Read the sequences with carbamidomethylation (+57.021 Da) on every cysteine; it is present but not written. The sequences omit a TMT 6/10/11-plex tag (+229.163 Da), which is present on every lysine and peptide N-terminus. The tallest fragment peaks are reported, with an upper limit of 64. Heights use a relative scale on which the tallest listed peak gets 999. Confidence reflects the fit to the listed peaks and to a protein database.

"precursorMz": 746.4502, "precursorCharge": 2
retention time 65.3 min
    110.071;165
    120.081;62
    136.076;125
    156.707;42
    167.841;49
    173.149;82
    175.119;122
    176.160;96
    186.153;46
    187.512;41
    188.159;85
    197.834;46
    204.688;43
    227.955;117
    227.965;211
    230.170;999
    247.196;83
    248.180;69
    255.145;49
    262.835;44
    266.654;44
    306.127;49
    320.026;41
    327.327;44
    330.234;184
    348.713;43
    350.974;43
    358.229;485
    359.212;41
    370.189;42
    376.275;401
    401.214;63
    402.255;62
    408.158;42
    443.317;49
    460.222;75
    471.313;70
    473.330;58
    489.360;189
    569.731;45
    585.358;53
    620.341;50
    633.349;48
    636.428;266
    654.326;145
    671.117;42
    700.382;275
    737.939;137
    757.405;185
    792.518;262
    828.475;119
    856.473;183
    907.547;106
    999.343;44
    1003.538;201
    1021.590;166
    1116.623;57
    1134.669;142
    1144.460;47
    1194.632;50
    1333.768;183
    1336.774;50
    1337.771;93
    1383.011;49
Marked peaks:
230.170 whole tag
358.229 b(1)
376.275 y(1)
700.382 b(4)
636.428 y(3)
792.518 y(5)
1003.538 b(7)
489.360 y(2)
757.405 b(5)
330.234 a(1)
856.473 b(6)
1021.590 y(7)
1134.669 y(8)
737.939 p-NH3 2+
828.475 a(6)
907.547 y(6)
471.313 b(2)
120.081 Imm-F
1116.623 b(8)
585.358 b(3)
443.317 a(2)
Top candidate: QINN(deam)GVFIK
Estimated confidence: 99%
Modifications: deamidation on N4; Chemical formula: C63[13C]8H116N14[15N]2O18; Mass error: -0.3 ppm; Matched intensity: 60%; Bond coverage: 8 of 8; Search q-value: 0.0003; Measured neutral mass: 1490.886 Da; Order taken from the database: none

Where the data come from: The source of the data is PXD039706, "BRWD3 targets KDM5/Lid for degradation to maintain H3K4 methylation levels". Biological source: Drosophila melanogaster. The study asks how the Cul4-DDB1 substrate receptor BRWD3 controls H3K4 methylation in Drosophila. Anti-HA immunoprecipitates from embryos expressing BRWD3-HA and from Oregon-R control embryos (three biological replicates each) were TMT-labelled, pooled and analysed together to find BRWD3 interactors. The protease here was trypsin. Fragment spectra were generated by HCD and measured on Orbitrap Fusion.